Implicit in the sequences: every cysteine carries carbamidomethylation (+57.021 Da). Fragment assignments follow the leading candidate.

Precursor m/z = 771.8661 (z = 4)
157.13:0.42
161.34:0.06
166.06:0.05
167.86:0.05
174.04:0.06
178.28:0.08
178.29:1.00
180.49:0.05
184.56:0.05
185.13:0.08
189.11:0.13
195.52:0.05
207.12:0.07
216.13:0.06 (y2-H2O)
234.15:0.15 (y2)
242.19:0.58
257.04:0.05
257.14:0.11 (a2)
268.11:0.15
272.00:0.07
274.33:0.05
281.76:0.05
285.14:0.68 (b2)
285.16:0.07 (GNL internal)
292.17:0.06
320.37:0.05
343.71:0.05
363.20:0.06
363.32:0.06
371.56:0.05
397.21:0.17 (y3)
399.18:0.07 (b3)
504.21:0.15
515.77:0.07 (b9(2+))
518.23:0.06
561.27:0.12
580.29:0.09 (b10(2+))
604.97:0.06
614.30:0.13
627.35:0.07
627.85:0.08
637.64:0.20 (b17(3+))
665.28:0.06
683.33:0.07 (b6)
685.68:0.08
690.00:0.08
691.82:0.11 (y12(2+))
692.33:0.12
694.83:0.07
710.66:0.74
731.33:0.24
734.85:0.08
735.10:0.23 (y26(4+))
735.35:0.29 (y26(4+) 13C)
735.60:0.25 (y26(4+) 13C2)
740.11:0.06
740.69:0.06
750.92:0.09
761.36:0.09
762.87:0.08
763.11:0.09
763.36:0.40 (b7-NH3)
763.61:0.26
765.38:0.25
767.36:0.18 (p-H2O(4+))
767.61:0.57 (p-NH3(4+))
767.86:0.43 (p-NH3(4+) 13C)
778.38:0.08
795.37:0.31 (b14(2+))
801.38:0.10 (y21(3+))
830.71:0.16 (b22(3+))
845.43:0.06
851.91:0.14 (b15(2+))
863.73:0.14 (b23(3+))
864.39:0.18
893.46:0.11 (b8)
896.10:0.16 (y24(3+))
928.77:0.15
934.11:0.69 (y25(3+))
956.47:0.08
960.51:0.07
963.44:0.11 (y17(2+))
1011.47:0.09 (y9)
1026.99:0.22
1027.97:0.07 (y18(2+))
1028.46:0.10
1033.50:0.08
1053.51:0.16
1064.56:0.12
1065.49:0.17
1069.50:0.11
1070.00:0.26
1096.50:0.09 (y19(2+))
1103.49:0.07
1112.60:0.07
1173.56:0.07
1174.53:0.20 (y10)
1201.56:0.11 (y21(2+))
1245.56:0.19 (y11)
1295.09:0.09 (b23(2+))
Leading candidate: FHNGNLPLHENGMQIHAYN[Deamidated]GDEVVYSK
Confidence: 0.85
Competing matches: something unlisted (confidence 0.15)
Mods: deamidation on N19
Mass error: +5.1 ppm
Explained intensity: 45%
Source protein: L-serine dehydratase 1 (sdaA, P16095)
Order not shown by the fragments: G4-L6, P7-L8, N11-Q14, N19-E22, S26-K27

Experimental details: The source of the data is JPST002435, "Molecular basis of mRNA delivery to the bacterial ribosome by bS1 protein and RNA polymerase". The sample material stems from Escherichia coli. Experimental condition: fraction: peptide SEC fraction 8. The sample was digested using trypsin. The instrument in this experiment was Orbitrap Fusion Lumos; ions were fragmented by HCD.